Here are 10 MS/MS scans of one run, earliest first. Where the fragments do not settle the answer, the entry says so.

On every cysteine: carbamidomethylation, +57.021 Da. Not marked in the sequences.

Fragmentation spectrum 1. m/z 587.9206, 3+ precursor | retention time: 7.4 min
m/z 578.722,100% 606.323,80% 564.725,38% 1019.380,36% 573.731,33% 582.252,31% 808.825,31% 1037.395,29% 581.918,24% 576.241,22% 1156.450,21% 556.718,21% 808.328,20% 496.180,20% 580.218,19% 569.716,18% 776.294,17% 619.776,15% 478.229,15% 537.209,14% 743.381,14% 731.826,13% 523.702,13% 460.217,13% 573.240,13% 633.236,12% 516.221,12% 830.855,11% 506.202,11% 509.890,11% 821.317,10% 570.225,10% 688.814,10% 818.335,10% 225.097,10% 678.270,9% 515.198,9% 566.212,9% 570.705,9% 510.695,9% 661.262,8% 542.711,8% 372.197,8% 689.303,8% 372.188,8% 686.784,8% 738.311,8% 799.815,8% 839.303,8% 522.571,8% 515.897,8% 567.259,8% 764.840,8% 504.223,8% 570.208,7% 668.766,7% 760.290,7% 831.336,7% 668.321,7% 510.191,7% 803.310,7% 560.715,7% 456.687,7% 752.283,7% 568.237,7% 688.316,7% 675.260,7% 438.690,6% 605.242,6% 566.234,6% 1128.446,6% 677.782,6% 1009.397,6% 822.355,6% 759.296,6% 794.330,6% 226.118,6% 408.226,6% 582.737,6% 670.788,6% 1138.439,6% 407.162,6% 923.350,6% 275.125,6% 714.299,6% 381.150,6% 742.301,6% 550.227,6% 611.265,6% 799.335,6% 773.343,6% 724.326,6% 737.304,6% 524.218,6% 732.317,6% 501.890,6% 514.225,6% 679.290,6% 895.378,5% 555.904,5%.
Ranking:
1) TDT[Dehydrated]SHHDQDHPTFNK (favoured, 75%)
2) TD[Dehydrated]TSHHDQDHPTFNK (outside chance, 5%)
3) none of these (outside chance, 20%)
Positional isomers that this scan does not fully resolve.
What each peak is, taking the likeliest candidate: 578.72 [b10 2+] | 606.32 [y5] | 1019.38 [b9] | 582.25 [p-NH3 3+] | 808.83 [b14 2+ 13C] | 581.92 [p-H2O 3+] | 1156.45 [b10] | 808.33 [b14 2+] | 496.18 [internal-HDQD] | 569.72 [b10-H2O 2+] | 776.29 [b7] | 619.78 [y10 2+] | 743.38 [y6] | 731.83 [y12 2+] | 460.22 [internal-PTFN] | 830.86 [y14 2+] | 506.20 [b5-H2O] | 688.81 [y11 2+ 13C] | 225.10 [internal-SH] | 570.71 [b10-NH3 2+ 13C] | 510.70 [b9 2+ 13C] | 661.26 [b6] | 372.20 [y6 2+] | 799.82 [b14-NH3 2+] | 515.90 [y13 3+] | 764.84 [y13-NH3 2+] | 570.21 [b10-NH3 2+] | 668.77 [b12-H2O 2+] | 510.19 [b9 2+] | 688.32 [y11 2+] | 1128.45 [a10] | 677.78 [b12 2+] | 822.36 [y14-NH3 2+] | 408.23 [y3] | 1138.44 [b10-H2O] | 275.13 [internal-HH] | 381.15 [internal-HDQ] | 742.30 [b13-H2O 2+] | 611.27 [y10-NH3 2+] | 799.34 [b14-H2O 2+] | 773.34 [y13 2+] | 524.22 [b5]

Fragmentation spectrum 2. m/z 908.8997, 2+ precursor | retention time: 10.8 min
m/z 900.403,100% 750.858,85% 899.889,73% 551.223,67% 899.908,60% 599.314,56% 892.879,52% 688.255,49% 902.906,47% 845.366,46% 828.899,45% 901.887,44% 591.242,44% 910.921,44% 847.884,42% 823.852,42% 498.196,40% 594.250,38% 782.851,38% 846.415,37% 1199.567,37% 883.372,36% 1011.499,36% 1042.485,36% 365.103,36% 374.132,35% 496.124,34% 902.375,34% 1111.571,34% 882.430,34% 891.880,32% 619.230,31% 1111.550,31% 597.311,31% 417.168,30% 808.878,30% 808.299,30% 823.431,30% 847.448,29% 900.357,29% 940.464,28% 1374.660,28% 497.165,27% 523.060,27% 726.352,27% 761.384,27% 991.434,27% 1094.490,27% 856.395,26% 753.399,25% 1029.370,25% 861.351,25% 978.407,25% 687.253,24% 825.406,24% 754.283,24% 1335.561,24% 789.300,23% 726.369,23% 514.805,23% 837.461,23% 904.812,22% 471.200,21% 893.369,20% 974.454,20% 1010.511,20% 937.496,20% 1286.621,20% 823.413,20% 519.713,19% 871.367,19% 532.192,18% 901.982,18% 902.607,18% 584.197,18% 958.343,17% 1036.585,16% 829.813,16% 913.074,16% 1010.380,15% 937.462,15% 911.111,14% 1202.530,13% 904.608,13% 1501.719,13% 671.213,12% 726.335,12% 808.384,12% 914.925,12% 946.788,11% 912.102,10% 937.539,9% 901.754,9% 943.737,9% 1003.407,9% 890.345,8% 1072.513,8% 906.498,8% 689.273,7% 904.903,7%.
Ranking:
1) SNDGASSSTANVEDVHAR (secure, 99%)
PTMs: none; Explained intensity: 20%; Residues the ladder does not order: S1-N2, A5-S6, A10-N11, D14-R18
What each peak is: 900.40 [p-NH3 2+] | 750.86 [y15 2+] | 899.91 [p-H2O 2+] | 688.26 [b8-H2O] | 374.13 [b4] | 619.23 [b7] | 1111.55 [y10] | 597.31 [y5] | 726.35 [y6] | 856.40 [y17-H2O 2+] | 825.41 [y7] | 789.30 [b9-H2O] | 1010.51 [y9] | 532.19 [b6] | 808.38 [y16 2+]

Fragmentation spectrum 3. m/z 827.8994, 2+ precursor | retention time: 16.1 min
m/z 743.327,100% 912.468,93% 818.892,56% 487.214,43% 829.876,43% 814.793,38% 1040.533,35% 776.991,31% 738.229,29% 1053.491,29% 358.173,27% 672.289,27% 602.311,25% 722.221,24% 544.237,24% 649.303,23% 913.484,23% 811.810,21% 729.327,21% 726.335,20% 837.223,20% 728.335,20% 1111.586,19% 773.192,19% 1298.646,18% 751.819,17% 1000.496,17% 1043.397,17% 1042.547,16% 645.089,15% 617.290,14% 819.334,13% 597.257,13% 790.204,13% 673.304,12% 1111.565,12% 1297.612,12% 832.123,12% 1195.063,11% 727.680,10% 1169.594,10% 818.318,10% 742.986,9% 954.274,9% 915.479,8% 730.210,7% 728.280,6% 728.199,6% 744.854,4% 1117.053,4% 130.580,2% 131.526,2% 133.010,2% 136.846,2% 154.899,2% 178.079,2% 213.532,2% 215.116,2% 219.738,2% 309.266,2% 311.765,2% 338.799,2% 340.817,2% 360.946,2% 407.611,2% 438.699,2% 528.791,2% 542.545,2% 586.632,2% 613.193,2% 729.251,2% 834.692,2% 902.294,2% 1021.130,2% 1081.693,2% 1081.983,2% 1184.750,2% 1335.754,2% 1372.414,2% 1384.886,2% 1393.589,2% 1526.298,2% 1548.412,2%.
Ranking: no reliable match

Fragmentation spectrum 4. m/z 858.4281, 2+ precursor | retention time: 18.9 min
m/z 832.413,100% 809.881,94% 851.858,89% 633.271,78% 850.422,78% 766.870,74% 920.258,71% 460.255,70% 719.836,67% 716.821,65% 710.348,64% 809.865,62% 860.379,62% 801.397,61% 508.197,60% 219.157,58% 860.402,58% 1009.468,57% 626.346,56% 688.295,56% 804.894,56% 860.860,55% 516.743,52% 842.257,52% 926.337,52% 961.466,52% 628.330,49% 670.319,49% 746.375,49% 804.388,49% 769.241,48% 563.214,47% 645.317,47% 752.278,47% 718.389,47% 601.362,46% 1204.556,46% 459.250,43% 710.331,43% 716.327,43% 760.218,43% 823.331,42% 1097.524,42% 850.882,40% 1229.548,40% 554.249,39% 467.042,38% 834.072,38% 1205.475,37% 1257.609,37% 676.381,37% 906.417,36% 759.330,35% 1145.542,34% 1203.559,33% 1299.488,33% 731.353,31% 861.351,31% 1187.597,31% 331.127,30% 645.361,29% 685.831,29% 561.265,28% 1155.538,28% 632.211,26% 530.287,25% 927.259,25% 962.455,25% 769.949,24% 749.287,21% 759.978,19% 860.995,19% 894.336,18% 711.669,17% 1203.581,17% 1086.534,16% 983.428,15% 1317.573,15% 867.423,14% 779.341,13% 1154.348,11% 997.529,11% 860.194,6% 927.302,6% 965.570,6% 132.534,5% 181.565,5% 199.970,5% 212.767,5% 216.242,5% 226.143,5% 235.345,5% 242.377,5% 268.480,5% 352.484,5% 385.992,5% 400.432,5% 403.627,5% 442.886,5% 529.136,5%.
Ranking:
1) LALSQN[Deamidated]QQSSGAAGPTGK (outside chance, 35%)
2) LALSQNQQ[Deamidated]SSGAAGPTGK (outside chance, 15%)
3) none of these (uncertain, 50%)
Positional isomers that this scan does not fully resolve.
What each peak is, taking the likeliest candidate: 832.41 [y10] | 628.33 [b6] | 1204.56 [y13 13C] | 459.25 [y5] | 1097.52 [b11-H2O] | 1257.61 [b13] | 1203.56 [y13] | 530.29 [y6] | 867.42 [b8-NH3]

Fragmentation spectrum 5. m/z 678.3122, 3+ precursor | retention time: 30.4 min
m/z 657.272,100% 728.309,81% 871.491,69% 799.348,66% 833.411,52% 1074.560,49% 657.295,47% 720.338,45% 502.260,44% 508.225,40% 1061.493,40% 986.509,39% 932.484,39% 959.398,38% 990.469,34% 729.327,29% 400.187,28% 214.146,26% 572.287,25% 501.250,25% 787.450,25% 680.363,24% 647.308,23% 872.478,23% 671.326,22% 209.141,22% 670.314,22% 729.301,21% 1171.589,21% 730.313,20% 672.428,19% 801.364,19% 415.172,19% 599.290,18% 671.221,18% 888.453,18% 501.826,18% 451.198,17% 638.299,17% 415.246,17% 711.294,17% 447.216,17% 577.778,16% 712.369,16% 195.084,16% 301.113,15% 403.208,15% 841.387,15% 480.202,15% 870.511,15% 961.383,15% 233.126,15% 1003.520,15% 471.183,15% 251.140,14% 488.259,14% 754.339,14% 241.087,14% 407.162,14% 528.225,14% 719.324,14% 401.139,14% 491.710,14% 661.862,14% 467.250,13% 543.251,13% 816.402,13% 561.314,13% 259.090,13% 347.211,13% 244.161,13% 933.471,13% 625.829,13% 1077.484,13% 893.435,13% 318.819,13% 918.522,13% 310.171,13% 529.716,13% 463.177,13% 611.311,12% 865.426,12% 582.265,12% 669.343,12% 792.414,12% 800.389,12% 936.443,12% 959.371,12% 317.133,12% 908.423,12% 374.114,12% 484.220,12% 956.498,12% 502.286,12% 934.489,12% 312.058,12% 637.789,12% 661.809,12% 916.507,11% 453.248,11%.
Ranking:
1) KEGGQYGLVAACAAGGQGHAM (probable, 90%)
PTMs: only the fixed ones; Explained intensity: 33%; Residues the ladder does not order: K1-G7, G15-Q17, G18-M21
What each peak is: 657.27 [y7] | 728.31 [y8] | 799.35 [y9] | 833.41 [b8] | 1074.56 [b11] | 657.30 [y14 2+] | 720.34 [b7] | 502.26 [b10 2+] | 986.51 [b10-NH3] | 932.48 [b9] | 400.19 [y9 2+] | 801.36 [b17-NH3 2+] | 415.17 [y4] | 711.29 [y8-NH3] | 480.20 [y10 2+] | 1003.52 [b10] | 816.40 [b8-NH3] | 959.37 [y10]

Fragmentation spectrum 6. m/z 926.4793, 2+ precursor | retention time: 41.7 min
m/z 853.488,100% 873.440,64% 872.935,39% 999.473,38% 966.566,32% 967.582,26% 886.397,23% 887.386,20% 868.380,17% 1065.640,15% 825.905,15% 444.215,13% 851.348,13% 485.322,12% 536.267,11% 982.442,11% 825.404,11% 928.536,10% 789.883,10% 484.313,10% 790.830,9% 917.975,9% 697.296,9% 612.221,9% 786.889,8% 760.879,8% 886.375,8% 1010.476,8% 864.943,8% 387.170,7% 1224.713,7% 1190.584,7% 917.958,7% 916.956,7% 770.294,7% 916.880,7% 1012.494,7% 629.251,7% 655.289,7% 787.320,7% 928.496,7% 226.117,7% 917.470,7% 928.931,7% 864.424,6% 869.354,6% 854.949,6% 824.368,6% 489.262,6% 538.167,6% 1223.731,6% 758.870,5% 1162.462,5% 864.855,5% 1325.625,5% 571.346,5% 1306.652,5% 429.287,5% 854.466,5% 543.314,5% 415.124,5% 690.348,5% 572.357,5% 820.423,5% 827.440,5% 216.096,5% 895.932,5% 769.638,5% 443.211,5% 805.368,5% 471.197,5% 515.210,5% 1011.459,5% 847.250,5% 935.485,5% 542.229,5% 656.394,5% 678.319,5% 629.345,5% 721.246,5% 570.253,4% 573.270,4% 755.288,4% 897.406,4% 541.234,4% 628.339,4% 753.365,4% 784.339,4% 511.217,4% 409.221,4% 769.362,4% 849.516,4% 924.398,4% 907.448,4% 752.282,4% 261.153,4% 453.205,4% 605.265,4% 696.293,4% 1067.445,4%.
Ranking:
1) SGGPSNEGTVLPGQSPVLR (probable, 85%)
2) none of these (outside chance, 15%)
PTMs: none; Explained intensity: 32%; Residues the ladder does not order: S1-G2, G3-E7, G8-T9, P12-Q14, S15-R19
What each peak is: 853.49 [y8] | 999.47 [b11] | 966.57 [y9] | 886.40 [b10] | 868.38 [b10-H2O] | 1065.64 [y10] | 982.44 [b11-NH3] | 917.98 [p-NH3 2+] | 612.22 [b7-NH3] | 770.29 [b9-NH3] | 629.25 [b7] | 787.32 [b9] | 917.47 [p-H2O 2+] | 869.35 [b10-NH3] | 1223.73 [y12] | 571.35 [y5] | 854.47 [y17 2+]

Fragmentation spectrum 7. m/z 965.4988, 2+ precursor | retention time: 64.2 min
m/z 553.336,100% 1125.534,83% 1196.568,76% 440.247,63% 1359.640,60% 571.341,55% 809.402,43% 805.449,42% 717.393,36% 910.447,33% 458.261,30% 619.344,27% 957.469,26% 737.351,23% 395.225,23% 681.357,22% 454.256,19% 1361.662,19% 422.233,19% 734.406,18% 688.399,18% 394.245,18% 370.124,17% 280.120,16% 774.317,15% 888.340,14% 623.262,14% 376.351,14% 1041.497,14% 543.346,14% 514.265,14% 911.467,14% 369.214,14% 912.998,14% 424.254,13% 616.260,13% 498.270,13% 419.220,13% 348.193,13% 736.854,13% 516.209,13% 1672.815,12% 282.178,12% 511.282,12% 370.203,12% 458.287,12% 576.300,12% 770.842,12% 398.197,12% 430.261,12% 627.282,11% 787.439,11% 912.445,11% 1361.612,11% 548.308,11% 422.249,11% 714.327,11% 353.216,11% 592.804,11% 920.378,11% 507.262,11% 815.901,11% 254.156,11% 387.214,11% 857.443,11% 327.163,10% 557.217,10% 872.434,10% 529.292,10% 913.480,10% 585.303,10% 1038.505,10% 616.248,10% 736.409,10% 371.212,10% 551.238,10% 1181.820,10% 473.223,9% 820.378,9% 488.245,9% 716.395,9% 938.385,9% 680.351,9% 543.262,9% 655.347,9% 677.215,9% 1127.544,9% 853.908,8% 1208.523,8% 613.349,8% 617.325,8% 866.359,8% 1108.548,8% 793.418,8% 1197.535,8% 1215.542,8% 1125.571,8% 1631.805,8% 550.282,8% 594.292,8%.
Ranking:
1) SVLSAIYASQTEQEYLK (secure, 99%)
PTMs: none; Explained intensity: 45%; Residues the ladder does not order: S1-V2, S4-A5, Q13-K17
What each peak is: 553.34 [b6-H2O] | 1125.53 [y9] | 1196.57 [y10] | 440.25 [b5-H2O] | 1359.64 [y11] | 571.34 [b6] | 809.40 [y6] | 805.45 [b8] | 910.45 [y7] | 458.26 [b5] | 1361.66 [b13-NH3] | 734.41 [b7] | 543.35 [a6] | 369.21 [b4-H2O] | 348.19 [internal-AIY] | 736.85 [y12 2+] | 282.18 [b3-H2O] | 430.26 [a5] | 787.44 [b8-H2O] | 815.90 [y14 2+] | 872.43 [y15 2+] | 913.48 [y16-NH3 2+] | 1038.51 [y8] | 716.40 [b7-H2O] | 680.35 [y5]

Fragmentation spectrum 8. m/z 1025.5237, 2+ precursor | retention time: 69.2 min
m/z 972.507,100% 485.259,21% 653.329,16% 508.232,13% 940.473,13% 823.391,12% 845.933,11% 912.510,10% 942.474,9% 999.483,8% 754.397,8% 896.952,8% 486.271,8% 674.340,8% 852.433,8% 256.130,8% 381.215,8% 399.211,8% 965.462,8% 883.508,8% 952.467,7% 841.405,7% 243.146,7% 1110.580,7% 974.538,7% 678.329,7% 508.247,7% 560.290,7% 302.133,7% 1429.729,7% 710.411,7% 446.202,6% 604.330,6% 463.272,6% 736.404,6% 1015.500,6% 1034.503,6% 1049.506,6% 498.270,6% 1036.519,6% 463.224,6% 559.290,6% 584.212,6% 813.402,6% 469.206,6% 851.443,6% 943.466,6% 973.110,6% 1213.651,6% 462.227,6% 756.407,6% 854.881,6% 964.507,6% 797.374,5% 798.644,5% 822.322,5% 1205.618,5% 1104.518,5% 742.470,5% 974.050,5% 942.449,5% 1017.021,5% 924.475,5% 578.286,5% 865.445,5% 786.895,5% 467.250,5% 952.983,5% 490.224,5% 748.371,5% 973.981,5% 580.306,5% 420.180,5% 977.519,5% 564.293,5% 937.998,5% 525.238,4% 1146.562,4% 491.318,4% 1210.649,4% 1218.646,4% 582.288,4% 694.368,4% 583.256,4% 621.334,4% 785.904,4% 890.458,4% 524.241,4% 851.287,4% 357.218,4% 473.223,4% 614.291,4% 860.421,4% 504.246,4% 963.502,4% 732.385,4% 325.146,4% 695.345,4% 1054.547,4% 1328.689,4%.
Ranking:
1) TGTTFIGYVGLWTGQSPHK (favoured, 65%)
2) none of these (outside chance, 35%)
What each peak is: 653.33 [y6] | 940.47 [b9] | 823.39 [b8-H2O] | 754.40 [y7] | 952.47 [b18 2+] | 841.41 [b8] | 1110.58 [b11] | 678.33 [y12-NH3 2+] | 508.25 [b5] | 1429.73 [y13] | 1036.52 [y9-NH3] | 943.47 [b18-H2O 2+] | 1017.02 [p-NH3 2+] | 490.22 [b5-H2O] | 621.33 [b6]

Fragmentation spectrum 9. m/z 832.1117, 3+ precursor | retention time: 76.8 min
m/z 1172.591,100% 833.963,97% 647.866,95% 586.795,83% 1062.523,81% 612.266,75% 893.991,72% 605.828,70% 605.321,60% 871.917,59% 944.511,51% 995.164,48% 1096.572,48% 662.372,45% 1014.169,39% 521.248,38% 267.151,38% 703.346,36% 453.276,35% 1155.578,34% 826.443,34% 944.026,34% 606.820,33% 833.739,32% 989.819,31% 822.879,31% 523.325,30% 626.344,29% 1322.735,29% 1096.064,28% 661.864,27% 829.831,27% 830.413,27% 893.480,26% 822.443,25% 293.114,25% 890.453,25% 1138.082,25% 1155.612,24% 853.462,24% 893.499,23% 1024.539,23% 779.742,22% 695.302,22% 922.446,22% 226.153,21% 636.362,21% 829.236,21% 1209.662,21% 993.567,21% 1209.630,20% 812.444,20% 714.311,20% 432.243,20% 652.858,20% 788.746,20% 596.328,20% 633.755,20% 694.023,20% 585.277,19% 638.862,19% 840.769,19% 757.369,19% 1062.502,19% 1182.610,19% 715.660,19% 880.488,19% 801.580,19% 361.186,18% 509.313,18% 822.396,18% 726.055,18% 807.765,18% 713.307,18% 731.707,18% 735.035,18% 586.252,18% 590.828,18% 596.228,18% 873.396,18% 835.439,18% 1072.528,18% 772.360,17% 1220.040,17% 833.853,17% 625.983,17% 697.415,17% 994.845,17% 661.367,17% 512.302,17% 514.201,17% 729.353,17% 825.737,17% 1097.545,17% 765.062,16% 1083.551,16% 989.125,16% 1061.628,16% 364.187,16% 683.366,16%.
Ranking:
1) GKPAVAALGDLTDLPTYEHIQTAL (favoured, 70%)
2) none of these (outside chance, 30%)
What each peak is: 1172.59 [y10] | 586.80 [y10 2+] | 1062.52 [y20-NH3 2+] | 605.83 [b13 2+ 13C] | 605.32 [b13 2+] | 1096.57 [b21 2+ 13C] | 453.28 [b5] | 1155.58 [y10-NH3] | 826.44 [p-NH3 3+] | 1322.74 [b14] | 1096.06 [b21 2+] | 661.86 [b14 2+] | 1138.08 [b22-NH3 2+] | 1209.66 [b13] | 993.57 [b11] | 432.24 [y4] | 652.86 [b14-H2O 2+] | 596.33 [b13-H2O 2+] | 880.49 [b10] | 1097.55 [y21-H2O 2+]

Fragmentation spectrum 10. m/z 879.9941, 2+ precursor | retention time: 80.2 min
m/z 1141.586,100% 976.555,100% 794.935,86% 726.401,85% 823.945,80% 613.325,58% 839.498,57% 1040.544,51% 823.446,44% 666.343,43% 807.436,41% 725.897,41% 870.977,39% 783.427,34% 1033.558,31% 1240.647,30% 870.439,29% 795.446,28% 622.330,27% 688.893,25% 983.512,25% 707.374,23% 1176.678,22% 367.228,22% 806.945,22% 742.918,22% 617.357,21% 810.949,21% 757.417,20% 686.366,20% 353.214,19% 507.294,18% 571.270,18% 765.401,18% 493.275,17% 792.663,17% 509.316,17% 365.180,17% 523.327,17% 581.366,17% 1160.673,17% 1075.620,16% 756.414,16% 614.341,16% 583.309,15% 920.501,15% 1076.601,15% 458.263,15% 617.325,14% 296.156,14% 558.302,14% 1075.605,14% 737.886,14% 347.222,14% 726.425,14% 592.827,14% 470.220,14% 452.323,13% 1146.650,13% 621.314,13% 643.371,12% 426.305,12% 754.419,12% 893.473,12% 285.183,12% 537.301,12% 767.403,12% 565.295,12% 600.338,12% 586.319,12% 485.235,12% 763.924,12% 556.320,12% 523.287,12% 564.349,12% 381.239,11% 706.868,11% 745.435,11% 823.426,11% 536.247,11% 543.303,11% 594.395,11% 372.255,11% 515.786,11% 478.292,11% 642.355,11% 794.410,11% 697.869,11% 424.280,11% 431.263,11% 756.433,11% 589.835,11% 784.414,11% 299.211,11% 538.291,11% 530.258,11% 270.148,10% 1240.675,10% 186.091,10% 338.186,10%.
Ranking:
1) LGPDSLTVHLIHEVTK (secure, 99%)
PTMs: none; Explained intensity: 40%; Residues the ladder does not order: P3-D4
What each peak is: 976.56 [y8] | 794.94 [y14 2+] | 823.95 [y15 2+ 13C] | 613.33 [y5] | 839.50 [y7] | 823.45 [y15 2+] | 666.34 [b7-H2O] | 870.98 [p-H2O 2+] | 783.43 [b8] | 1033.56 [b10] | 688.89 [y12 2+] | 1176.68 [y10] | 806.95 [b15 2+] | 765.40 [b8-H2O] | 493.28 [internal-LIHE] | 365.18 [b4-H2O] | 1075.62 [y9] | 756.41 [b14 2+] | 583.31 [b6] | 920.50 [b9] | 458.26 [y4-H2O] | 737.89 [y13-NH3 2+] | 726.43 [y6] | 470.22 [b5] | 1146.65 [b11] | 565.30 [b6-H2O] | 706.87 [b13 2+] | 642.36 [b12 2+] | 697.87 [b13-H2O 2+]

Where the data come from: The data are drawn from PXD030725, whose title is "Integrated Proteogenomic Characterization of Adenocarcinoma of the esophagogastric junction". The sample was taken from Homo sapiens. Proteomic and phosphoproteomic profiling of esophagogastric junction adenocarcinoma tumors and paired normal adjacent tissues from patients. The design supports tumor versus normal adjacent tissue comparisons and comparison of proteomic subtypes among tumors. Sample details: material: esophagogastric junction tissue. Enzyme: trypsin. Spectrometer: autoflex.